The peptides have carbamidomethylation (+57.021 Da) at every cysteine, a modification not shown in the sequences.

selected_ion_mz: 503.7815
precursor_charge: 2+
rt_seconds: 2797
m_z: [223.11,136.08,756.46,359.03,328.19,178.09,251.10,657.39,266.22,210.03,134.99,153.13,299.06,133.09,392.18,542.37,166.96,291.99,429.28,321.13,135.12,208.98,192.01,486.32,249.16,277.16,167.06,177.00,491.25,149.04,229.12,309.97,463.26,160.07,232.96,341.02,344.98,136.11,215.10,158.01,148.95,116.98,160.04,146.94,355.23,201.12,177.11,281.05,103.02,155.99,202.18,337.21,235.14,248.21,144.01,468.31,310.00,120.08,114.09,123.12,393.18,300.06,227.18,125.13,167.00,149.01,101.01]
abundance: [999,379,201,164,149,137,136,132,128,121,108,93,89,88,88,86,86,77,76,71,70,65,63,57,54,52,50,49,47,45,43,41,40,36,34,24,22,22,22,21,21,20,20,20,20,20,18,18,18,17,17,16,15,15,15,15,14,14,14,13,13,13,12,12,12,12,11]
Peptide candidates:
1. SYVDLYLK[Label:13C(6)] | very high, 99%
Formula: C42[13C]6H73N9O14 | Monoisotopic mass: 1005.5478 Da | Matched intensity: 60% | Backbone bonds with an ion: 6 of 7
Marked peaks:
135.12 → y1-H2O
136.08 → imm. Y
136.11 → y1-NH3
153.13 → y1
201.12 → internal DL-CO
215.10 → internal VD
223.11 → a2
229.12 → internal DL
248.21 → y2-H2O
249.16 → internal LY-CO
251.10 → b2
266.22 → y2
277.16 → internal LY
328.19 → internal VDL
392.18 → internal DLY
429.28 → y3
491.25 → internal YVDL
542.37 → y4
657.39 → y5
756.46 → y6

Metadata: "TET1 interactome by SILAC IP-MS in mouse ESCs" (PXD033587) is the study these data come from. Sample organism: Mus musculus. The enzyme used for digestion was trypsin. The mass spectrometer used was LTQ Orbitrap Velos, with HCD as the fragmentation method.